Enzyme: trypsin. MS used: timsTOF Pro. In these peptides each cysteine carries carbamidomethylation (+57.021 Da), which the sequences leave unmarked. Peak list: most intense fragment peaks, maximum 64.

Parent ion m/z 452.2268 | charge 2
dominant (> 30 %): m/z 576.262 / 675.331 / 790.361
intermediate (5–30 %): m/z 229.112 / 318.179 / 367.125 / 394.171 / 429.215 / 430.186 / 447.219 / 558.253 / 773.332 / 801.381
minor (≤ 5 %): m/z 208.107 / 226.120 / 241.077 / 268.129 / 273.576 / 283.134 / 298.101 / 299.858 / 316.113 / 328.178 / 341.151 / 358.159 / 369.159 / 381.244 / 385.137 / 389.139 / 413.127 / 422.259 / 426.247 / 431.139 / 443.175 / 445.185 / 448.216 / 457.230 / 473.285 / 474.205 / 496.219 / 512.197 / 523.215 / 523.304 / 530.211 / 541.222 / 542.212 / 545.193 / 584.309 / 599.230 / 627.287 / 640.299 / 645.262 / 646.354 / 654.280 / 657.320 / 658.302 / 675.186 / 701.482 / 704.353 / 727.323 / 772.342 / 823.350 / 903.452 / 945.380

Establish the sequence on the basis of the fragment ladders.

Precursor: m/z 452.2268; charge: 2+; neutral mass: 902.439 Da.

y series | from C-terminus | start H2O + H+ (19.018):
y? 318.179: +299.161 = tentatively L/I + W, order unknown
y? 447.219: +129.040 = E
y? 576.262: +129.043 = E
y? 675.331: +99.069 = V
y? 790.361: +115.030 = D
Step from the last y ion to MH+: 113.09 = L/I

Combined: LDVEE<gap 299.161>. These steps give only the mass of each gap. Read L as L or I.

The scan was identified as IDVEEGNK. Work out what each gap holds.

Gap 299.161 -> GNK (299.159)
Its calculated mass is 902.435 Da, and the precursor gives 902.439.

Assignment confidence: very high, 99%
Matched peaks: 790.361 (y7), 675.331 (y6), 576.262 (y5), 447.219 (y4), 773.332 (y7-17), 429.215 (y4-18), 558.253 (y5-18), 318.179 (y3), 772.342 (y7-18), 658.302 (y6-17), 298.101 (EEG-18 internal), 657.320 (y6-18), 316.113 (EEG internal), 457.230 (b4), 358.159 (VEE internal)